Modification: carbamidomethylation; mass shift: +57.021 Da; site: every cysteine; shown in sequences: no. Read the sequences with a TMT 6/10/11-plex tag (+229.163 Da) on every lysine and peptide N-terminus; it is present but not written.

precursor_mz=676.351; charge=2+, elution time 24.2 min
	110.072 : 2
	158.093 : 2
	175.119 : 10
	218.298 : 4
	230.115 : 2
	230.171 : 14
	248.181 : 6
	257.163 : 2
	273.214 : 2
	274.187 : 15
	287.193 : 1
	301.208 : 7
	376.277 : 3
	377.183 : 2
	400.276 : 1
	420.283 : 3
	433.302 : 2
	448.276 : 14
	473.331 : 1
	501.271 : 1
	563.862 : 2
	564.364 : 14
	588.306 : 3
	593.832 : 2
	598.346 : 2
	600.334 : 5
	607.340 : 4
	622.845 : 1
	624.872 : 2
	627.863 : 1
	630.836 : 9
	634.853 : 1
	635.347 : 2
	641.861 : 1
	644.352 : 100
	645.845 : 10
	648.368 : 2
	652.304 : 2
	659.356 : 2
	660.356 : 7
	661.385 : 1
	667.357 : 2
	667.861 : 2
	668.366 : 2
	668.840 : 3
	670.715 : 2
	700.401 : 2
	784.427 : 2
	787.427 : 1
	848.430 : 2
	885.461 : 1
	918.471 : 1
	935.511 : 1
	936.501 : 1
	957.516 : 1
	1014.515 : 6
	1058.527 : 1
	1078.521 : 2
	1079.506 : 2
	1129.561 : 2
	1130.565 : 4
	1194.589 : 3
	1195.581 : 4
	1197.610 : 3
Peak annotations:
175.119: y1
274.187: y2
700.401: y6
787.427: y7
918.471: y8
287.193: b1
652.304: b4
848.430: b6
1078.521: b8
158.093: y1-NH3
257.163: y2-NH3
501.271: b3-CH4SO
588.306: b4-CH4SO
784.427: b6-CH4SO
1014.515: b8-CH4SO
644.352: parent-CH4SO 2+
230.171: whole tag
Candidate: GM[Oxidation]MSPVTEVR
ID confidence: 0.80
Other contenders: GMM[Oxidation]SPVTEVR, 0.05
The site of the modification is ambiguous.
Protein match: Ecm29 proteasome adaptor and scaffold (Ecpas, A0A8I6A123)
Protein positions: 1301-1310
Protein's organism: Rattus norvegicus

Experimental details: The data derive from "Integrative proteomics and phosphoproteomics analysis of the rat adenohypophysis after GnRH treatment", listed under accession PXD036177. Species of origin: Rattus norvegicus. The sample: material: adenohypophysis; multiplexed conditions: negative control and GnRH (gonadorelin) treated. The protease here was trypsin. MS instrument: Q Exactive HF | fragmentation: HCD.